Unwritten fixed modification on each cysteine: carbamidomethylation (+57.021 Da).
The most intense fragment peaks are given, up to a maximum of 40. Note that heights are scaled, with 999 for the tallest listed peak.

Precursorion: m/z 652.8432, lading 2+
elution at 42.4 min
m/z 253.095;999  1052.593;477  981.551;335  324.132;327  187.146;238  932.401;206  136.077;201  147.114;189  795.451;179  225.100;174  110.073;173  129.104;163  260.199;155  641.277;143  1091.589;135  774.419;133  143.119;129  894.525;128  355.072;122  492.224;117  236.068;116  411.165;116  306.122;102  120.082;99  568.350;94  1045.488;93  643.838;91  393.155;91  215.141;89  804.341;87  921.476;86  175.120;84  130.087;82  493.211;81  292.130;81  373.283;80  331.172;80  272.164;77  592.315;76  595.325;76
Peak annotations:
147.11 y_1 +K
260.20 y_2 +L
373.28 y_3 +I
795.45 y_6 +MYQ
894.53 y_7 +V
981.55 y_8 +S
1052.59 y_9 +A
595.33 y_10 2+ +H
253.10 b_2 +DH
324.13 b_3 +A
411.17 b_4 +S
641.28 b_6 +VM
804.34 b_7 +Y
932.40 b_8 +Q
1045.49 b_9 +I
129.10 y_1-H2O
130.09 y_1-NH3
306.12 b_3-H2O
393.16 b_4-H2O
492.22 b_5-H2O
225.10 a_2
643.84 precursor-H2O 2+
292.13 int YQ
110.07 imm(H)
136.08 imm(Y)
Candidate: DHASVMYQILK
Confidence: confident, 99%
Molecular formula: C58H93N15O17S
Monoisotopic mass: 1303.6595 Da
Error: +9.5 ppm
Source protein: Cadherin-5 (CDH5, P33151)
Residues: 185-195
Precursor neutral mass: 1303.672 Da

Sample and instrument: Organism of origin: Homo sapiens. Ion dissociation was performed by HCD.